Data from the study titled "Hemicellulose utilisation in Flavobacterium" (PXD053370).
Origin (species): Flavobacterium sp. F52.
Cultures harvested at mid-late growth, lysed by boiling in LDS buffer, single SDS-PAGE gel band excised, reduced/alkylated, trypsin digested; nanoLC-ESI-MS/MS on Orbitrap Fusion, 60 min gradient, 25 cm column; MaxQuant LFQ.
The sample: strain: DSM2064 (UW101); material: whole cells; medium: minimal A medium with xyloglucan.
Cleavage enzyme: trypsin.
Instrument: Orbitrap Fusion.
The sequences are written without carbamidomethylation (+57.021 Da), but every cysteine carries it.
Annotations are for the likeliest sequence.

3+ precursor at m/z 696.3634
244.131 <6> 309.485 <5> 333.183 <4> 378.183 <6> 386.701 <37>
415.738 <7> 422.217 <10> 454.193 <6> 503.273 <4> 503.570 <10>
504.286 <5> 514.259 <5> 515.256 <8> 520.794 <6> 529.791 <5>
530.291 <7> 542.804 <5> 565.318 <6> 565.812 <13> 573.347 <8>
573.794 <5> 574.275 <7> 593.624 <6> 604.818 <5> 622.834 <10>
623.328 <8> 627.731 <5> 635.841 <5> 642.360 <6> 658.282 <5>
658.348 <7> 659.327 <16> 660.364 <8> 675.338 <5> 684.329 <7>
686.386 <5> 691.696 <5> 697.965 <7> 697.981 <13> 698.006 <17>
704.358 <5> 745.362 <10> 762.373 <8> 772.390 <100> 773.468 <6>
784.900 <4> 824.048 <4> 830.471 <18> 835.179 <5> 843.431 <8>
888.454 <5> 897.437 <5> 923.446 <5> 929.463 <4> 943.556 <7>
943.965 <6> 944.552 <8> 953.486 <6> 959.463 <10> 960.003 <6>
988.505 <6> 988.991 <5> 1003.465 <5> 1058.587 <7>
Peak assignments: y3+ +SAR at 333.18 | y6+ +DNI at 675.34 | y7+ +P at 772.39 | y7++ at 386.70 | y8+ +A at 843.43 | y8++ at 422.22 | y10++ +AD at 515.26 | y18++ at 923.45 | b5+ at 573.35 | b6+ +S at 660.36 | b7+ +I at 773.47 | b8+ +G at 830.47 | b8++ at 415.74 | b9+ +L at 943.56 | b10+ +D at 1058.59 | b10++ at 529.79 | b11++ +A at 565.32 | b12++ +D at 622.83 | b13++ +A at 658.35 | y7-NH3++ at 378.18 | b6-H2O+ at 642.36 | b10-H2O++ at 520.79 | b10++ isotope at 530.29 | b9+ isotope at 944.55
Shortlist:
1) KLPSFSIGLDADAPDNISAR: 99%
Formula: C91H147N25O31
Monoisotopic mass: 2086.0695 Da
Precursor error: -0.5 ppm
Matched intensity: 53%
Bond coverage: 12 of 19
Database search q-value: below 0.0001
Measured neutral mass: 2086.068 Da